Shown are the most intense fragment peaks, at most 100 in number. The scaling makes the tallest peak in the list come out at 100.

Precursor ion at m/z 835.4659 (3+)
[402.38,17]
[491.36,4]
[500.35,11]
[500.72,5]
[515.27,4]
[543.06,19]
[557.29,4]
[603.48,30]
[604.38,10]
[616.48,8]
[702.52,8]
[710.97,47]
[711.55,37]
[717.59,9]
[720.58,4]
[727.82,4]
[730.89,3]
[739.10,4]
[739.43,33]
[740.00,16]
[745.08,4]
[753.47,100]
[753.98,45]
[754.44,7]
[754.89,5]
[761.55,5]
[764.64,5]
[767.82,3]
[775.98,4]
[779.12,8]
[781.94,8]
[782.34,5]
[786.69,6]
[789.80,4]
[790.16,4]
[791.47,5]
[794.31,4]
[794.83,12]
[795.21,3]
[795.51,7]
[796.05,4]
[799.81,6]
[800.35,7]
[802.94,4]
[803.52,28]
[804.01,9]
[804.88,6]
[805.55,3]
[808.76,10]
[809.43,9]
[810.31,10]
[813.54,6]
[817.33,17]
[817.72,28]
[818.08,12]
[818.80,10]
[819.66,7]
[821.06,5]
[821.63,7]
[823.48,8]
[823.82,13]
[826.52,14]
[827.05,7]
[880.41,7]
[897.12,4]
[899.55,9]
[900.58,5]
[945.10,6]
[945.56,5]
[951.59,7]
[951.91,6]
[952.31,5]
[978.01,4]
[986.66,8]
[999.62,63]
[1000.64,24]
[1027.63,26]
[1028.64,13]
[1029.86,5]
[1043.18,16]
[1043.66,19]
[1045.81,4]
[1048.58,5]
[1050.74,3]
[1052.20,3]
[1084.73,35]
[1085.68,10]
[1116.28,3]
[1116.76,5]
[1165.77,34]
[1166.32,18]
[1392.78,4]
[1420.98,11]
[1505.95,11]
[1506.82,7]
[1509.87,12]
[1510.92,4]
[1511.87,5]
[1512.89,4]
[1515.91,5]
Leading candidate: (+304.21)-AGGLPGAAQGPPNLPGQTTIQVR
Reliability: probable, 90%
Runners-up: n/a
PTMs: a TMTpro tag on the N-terminus
Explained intensity: 52%
Backbone bonds with an ion: 11 of 22
From protein: RNA-binding protein MEX3D (MEX3D, Q86XN8)
Residues: 257-279
Organism: Homo sapiens
Observed mass: 2503.376 Da
Order taken from the database: A1-L4, P5-A8, P11-N13, P15-Q17, T19-I20
Peak identities: y3 402.38, y5 616.48, y6 717.59, y9 999.62, y9(2+) 500.35, y13 1420.98, y13(2+) 710.97, y14(2+) 739.43, y15(2+) 803.52, y19(2+) 951.59, b4 603.48, b8 899.55, b9 1027.63, b10 1084.73, b10(2+) 543.06, b13 1392.78, b14 1505.95, b14(2+) 753.47, b18(2+) 945.10, b20(2+) 1052.20, b21(2+) 1116.28, b22(2+) 1165.77, b19-H2O(2+) 986.66, b20-H2O(2+) 1043.18, b4 iso1 604.38, b8 iso1 900.58, y9 iso1 1000.64, b9 iso1 1028.64, b10 iso1 1085.68, b14 iso1 1506.82

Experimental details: organism=Homo sapiens. The study examines changes in RNA-binding proteins in malignant pleural mesothelioma using orthogonal organic phase separation (OOPS). Interfaces (RNA-bound proteins) and inputs (total proteome) of three patient-derived mesothelioma cell lines and healthy primary control cells grown under standard conditions were TMT-multiplexed and analysed, with each deposited result covering all cell lines. The sample: material: cultured cells; extract: OOPS interface (RNA-bound proteins); mixed conditions: mesothelioma patient-derived cell lines 7T, 8T, 13T and healthy primary control cells. Proteolysis was carried out with trypsin. MS/MS on Orbitrap Fusion Lumos, fragmentation by CID. Fragment masses are of low resolution, good to about 0.5 m/z.